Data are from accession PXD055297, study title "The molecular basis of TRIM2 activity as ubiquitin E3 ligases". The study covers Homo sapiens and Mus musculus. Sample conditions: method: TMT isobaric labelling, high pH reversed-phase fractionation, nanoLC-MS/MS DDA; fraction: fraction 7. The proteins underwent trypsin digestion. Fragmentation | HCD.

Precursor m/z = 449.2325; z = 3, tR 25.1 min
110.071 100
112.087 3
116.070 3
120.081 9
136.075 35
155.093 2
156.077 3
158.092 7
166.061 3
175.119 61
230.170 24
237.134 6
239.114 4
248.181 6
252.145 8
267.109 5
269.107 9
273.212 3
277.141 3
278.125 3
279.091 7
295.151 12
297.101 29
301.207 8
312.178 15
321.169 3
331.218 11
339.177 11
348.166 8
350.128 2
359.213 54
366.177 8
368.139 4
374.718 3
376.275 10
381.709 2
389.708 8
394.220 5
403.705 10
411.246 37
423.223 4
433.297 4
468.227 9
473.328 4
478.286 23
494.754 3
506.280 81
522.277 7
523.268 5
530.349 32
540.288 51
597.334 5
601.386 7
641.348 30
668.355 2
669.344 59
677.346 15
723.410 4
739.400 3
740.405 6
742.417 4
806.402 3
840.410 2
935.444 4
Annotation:
  175.119 y1 +R
  312.178 y2 +H
  411.246 y3 +V
  540.288 y4 +E
  677.346 y5 +H
  339.177 y5++
  840.410 y6 +Y
  359.213 b1 +(tmt)-E
  506.280 b2 +F
  669.344 b3 +Y
  806.402 b4 +H
  403.705 b4++
  935.444 b5 +E
  468.227 b5++
  158.092 y1-NH3
  295.151 y2-NH3
  394.220 y3-NH3
  522.277 y4-H2O
  331.218 a1
  478.286 a2
  641.348 a3
  237.134 internal VH
  239.114 internal HE-CO
  267.109 internal HE
  348.166 internal HEV-H2O
  366.177 internal HEV
  110.071 imm H
  112.087 imm R-NH3
  120.081 imm F
  136.075 imm Y
  230.170 intact tag
Sequences that fit:
1. (tmt)-EFYHEVHR 99%
Modified residues: a TMT 6/10/11-plex tag on the N-terminus
Calculated monoisotopic mass: 1344.6778 Da
Matched intensity: 78%
Bonds covered: 7 of 7
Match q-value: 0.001
Order taken from the database: none